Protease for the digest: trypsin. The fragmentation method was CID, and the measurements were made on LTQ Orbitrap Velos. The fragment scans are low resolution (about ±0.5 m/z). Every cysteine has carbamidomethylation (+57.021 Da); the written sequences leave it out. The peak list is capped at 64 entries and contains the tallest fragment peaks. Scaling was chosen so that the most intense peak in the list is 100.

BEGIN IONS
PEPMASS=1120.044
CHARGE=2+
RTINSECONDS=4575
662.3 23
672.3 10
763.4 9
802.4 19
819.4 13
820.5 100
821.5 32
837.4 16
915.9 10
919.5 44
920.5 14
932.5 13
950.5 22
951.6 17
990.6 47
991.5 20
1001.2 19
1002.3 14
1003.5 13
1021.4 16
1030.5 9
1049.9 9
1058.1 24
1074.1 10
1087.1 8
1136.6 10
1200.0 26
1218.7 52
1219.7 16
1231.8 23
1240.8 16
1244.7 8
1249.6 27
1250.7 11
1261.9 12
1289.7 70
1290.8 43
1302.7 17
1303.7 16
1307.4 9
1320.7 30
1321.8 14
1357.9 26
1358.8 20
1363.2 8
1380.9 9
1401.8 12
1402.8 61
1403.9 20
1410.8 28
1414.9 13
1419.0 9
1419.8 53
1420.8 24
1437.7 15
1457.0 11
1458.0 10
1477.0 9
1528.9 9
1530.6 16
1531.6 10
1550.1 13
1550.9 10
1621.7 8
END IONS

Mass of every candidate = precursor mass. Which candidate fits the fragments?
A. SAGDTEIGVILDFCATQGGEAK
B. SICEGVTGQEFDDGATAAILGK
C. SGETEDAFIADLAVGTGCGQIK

Answer: C
Series b and y, matched ions: 1 for A, 2 for B and 18 for C.

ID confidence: very likely, 90%
Assigned peaks: 820.5 = y8; 1289.7 = y13; 1402.8 = y14; 1419.8 = b14; 1218.7 = y12; 990.6 = y10; 919.5 = y9; 1290.8 = y13 isotope; 821.5 = y8 isotope; 1320.7 = b13; 1249.6 = b12; 1420.8 = b14 isotope; 662.3 = y6; 950.5 = b9; 1403.9 = y14 isotope; 991.5 = y10 isotope; 802.4 = y8-H2O; 1302.7 = b13-H2O; 951.6 = b9 isotope; 837.4 = b8; 1021.4 = b10; 1303.7 = b13-H2O isotope; 1219.7 = y12 isotope; 1321.8 = b13 isotope; 920.5 = y9 isotope; 819.4 = b8-H2O; 932.5 = b9-H2O; 1250.7 = b12 isotope; 1136.6 = b11; 672.3 = b7-H2O; 763.4 = y7